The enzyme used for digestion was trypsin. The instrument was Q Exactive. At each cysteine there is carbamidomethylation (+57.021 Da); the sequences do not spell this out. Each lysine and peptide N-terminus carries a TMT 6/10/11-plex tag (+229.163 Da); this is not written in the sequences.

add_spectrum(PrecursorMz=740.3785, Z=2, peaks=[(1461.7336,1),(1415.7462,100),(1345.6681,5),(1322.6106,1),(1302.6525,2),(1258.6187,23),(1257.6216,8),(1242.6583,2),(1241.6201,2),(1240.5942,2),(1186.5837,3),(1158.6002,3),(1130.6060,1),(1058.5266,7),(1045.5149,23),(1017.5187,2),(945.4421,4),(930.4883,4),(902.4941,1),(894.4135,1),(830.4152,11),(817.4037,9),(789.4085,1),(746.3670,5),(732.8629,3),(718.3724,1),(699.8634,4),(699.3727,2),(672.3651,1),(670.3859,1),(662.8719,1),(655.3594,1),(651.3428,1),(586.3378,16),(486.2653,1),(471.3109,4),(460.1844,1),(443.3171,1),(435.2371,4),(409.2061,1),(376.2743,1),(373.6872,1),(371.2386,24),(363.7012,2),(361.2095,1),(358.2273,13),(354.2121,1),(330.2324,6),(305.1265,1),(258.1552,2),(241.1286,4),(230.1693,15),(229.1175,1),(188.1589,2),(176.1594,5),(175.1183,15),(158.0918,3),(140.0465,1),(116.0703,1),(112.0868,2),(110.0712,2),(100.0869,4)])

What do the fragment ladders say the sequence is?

Precursor m/z 740.3785, charge 2+, neutral mass 1478.742 Da.

From the C-terminus, the y series, with water plus one proton (19.018) as its origin:
y1 175.1183: +156.1005 = R
y3 435.2371: +260.1188 = a gap that may be L/I + M(+15.99), or P + Y (this step gives no order)
y(n) 894.4135: +459.1764 = a gap, not read here
Last y -> MH+ (whole peptide): 585.34 = a gap, not read here

b ions in order from the N-terminus, measured from a proton (1.007):
b1 358.2273: +357.2200 = Q with the terminal +229.16
b2 471.3109: +113.0836 = L/I
b3 586.3378: +115.0269 = D
b4 746.3670: +160.0292 = C(+57.02)
b5 817.4037: +71.0367 = A
b6 930.4883: +113.0846 = L/I
b7 1045.5149: +115.0266 = D
b8 1158.6002: +113.0853 = L/I
(MH+ - H2O) less the final b ion: 303.14 = a gap that may be M(+15.99) + R (this step gives no order)

Across the two ladders, b 1158.6002 to the complement of y 175.1183: 147.04 = M(+15.99)

The matched peptide is QLDCALDLM(+15.99)R, calculated mass 1478.742 Da. Note that the steps do not separate L from I.

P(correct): 0.99
Assigned peaks: y1 (175.1183), y3 (435.2371), y7 (894.4135), b1 (358.2273), b2 (471.3109), b3 (586.3378), b4 (746.3670), b5 (817.4037), b6 (930.4883), b7 (1045.5149), b8 (1158.6002), y1-NH3 (158.0918), y2-CH4SO (258.1552), y2-NH3 (305.1265), y3-CH4SO (371.2386), y4-CH4SO (486.2653), y6-CH4SO (670.3859), y7-CH4SO (830.4152), y8-CH4SO (945.4421), y9-CH4SO (1058.5266), a1 (330.2324), a2 (443.3171), a4 (718.3724), a5 (789.4085), a6 (902.4941), a7 (1017.5187), a8 (1130.6060), LDCA internal (460.1844), imm. R-NH3 (112.0868), intact tag (230.1693)